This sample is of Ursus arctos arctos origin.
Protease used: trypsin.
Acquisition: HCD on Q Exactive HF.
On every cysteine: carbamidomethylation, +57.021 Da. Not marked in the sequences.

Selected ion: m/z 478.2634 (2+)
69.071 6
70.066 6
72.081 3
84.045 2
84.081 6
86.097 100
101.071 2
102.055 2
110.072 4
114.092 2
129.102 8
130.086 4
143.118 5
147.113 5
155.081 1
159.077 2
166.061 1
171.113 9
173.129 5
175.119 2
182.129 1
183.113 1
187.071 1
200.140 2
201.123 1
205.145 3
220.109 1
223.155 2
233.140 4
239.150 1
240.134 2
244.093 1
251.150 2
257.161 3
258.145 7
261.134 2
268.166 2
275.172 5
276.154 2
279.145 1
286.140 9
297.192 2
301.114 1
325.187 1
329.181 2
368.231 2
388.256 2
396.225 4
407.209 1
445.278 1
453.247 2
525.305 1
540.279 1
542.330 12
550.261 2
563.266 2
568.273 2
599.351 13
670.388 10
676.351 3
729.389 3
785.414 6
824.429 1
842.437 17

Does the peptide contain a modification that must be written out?
No modifications to list.

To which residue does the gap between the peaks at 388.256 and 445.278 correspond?
The spacing of 57.022 matches glycine (G), whose residue mass is 57.021.

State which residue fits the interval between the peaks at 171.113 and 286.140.
A difference of 115.027 is observed; it matches aspartate (D), residue mass 115.027.

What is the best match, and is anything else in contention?
  IGDAGPGLQK: near certain

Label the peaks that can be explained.
70.066 [immonium P], 84.045 [immonium Q-NH3], 84.081 [immonium K-NH3], 86.097 [immonium L/I], 101.071 [immonium Q], 129.102 [y1-H2O], 130.086 [y1-NH3], 143.118 [a2], 147.113 [y1], 155.081 [internal GP], 159.077 [internal DA-CO], 171.113 [b2], 187.071 [internal DA], 244.093 [internal GDA], 257.161 [y2-H2O], 258.145 [a3], 268.166 [internal PGL], 275.172 [y2], 286.140 [b3], 301.114 [internal GDAG], 325.187 [internal GPGL], 388.256 [y3], 396.225 [internal PGLQ], 445.278 [y4], 525.305 [y5-NH3], 540.279 [a7], 542.330 [y5], 550.261 [b7-H2O], 568.273 [b7], 599.351 [y6], 670.388 [y7], 785.414 [y8], 824.429 [y9-H2O], 842.437 [y9]

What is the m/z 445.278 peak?
mz=445.278; ion=y4; description=the last 4 residues (GLQK), charge 1+

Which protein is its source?
Carbonic anhydrase (CA2, A0A8M1FJ13, Ursus maritimus), residues 149 to 158.